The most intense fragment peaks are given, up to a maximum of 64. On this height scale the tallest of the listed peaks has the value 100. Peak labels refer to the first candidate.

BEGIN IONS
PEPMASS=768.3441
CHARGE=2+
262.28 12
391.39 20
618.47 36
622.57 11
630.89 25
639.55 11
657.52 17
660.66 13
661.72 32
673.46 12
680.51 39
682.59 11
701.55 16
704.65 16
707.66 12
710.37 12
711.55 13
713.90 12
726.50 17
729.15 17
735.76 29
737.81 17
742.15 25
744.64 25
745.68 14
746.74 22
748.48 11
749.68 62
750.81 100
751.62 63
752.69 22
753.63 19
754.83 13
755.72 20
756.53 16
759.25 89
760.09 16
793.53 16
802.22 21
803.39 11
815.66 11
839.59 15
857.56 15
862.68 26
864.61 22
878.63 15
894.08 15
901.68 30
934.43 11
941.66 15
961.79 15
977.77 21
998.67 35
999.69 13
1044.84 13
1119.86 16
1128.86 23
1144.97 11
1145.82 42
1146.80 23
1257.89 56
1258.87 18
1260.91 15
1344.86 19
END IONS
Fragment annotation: 941.66 y8, 998.67 y9 +G, 1145.82 y10 +F, 704.65 y12^2 +YV, 391.39 b4, 710.37 b7 +FGD, 857.56 b8 +F, 839.59 b8-H2O, 759.25 precursor-H2O^2, 999.69 y9+i, 1146.80 y10+i
Peptide candidates:
1) GAYVFGDFSWSDGK | 0.99
Monoisotopic mass: 1534.6729 Da | Backbone bonds with an ion: 6 of 13 | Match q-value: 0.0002 | Neutral mass: 1534.674 Da

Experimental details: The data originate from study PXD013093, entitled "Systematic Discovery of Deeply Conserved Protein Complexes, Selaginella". The sample analysed here came from Selaginella moellendorffii. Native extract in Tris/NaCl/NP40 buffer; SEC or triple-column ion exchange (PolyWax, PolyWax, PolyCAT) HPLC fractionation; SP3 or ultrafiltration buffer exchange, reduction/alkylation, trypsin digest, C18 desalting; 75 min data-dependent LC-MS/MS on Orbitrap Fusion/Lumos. Recorded for this sample: run type: fraction series; material: green tissue; extract: native protein extract, size exclusion chromatography; fraction: SEC fraction 05. The protein sample was treated with trypsin for digestion. Spectra were acquired on Orbitrap Fusion Lumos. Fragment m/z values are accurate only to about 0.5.